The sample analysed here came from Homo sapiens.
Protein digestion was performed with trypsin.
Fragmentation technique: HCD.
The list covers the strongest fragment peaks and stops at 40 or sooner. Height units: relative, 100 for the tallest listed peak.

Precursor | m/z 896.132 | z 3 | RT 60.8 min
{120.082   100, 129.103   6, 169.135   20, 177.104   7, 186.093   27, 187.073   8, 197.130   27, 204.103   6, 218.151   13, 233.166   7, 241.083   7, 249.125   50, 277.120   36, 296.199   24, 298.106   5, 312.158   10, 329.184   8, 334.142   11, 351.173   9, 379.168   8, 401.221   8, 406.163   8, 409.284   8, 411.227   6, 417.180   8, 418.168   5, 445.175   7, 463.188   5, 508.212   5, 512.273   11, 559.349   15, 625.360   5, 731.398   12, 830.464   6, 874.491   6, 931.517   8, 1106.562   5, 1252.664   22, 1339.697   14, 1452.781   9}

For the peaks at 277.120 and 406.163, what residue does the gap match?
Peak-to-peak difference 129.043; matches glutamine (Q) with deamidation, residue mass 129.043.

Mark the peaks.
- 218.151: y2 +AK
- 559.349: y5 +VLE
- 731.398: y7 +GD
- 830.464: y8 +V
- 931.517: y9 +T
- 1252.664: y12 +PSH
- 1339.697: y13 +S
- 1452.781: y14 +L
- 874.491: y17++ +PVV
- 277.120: b2 +FE
- 406.163: b3 +Q(+0.98)
- 463.188: b4 +G
- 129.103: y1-H2O
- 329.184: y3-H2O
- 445.175: b4-H2O
- 249.125: a2
- 169.135: PV-CO internal
- 187.073: Q(+0.98)G internal
- 197.130: PV internal
- 296.199: PVV internal
- 312.158: DPV internal
- 334.142: Q(+0.98)GF internal
- 409.284: PVVL internal
- 411.227: DPVV internal
- 120.082: imm F

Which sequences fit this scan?
FEQ(+0.98)GFITDPVVLSPSHTVGDVLEAK, probability 98%

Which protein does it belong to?
Inosine-5'-monophosphate dehydrogenase 1 (IMPDH1, P20839), residues 110 to 134.